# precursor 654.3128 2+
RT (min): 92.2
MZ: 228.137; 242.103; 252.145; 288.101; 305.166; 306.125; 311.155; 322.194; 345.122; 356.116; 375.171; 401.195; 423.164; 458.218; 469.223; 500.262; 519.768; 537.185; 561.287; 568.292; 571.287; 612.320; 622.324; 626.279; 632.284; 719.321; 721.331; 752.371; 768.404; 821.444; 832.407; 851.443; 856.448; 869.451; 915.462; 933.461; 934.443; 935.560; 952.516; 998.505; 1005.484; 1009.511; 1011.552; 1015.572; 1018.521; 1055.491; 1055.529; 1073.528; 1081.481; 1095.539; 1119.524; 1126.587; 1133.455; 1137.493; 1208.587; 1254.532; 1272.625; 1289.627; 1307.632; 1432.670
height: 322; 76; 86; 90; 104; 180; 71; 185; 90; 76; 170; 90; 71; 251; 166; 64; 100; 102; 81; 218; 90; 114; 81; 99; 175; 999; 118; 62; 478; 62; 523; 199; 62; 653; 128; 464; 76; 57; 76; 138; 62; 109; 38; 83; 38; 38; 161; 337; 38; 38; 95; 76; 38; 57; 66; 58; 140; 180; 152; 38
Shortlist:
- GLGM[Oxidation]TLSYM[Oxidation]FR - 0.99
Theoretical neutral mass: 1306.6050 Da; Mass error: +4.6 ppm; Matched intensity: 53%; Cleavages seen: 8 of 10; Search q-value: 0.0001; Protein: NADH dehydrogenase [ubiquinone] iron-sulfur protein 8, mitochondrial (ndufs8.L, Q66KT2); Species: Xenopus laevis; Order not fixed by the main ion series: G1-L2, F10-R11
Interpreted peaks:
228.137 b3
305.166 y2-NH3
322.194 y2
375.171 b4
458.218 y7-H2O^2
469.223 y3
568.292 y4-CH4SO
571.287 b6-H2O
632.284 y4
719.321 y5
768.404 y6-CH4SO
832.407 y6
869.451 y7-CH4SO
933.461 y7
1137.493 y9

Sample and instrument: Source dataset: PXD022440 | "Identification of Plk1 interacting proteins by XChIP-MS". Material from Xenopus laevis was analysed. Recorded for this sample: material: chromatin immunoprecipitate from sperm nuclei replicated in egg extract; extract: formaldehyde cross-linked chromatin immunoprecipitation, in-gel tryptic digest. The protease used was trypsin. The instrument was TripleTOF 4600.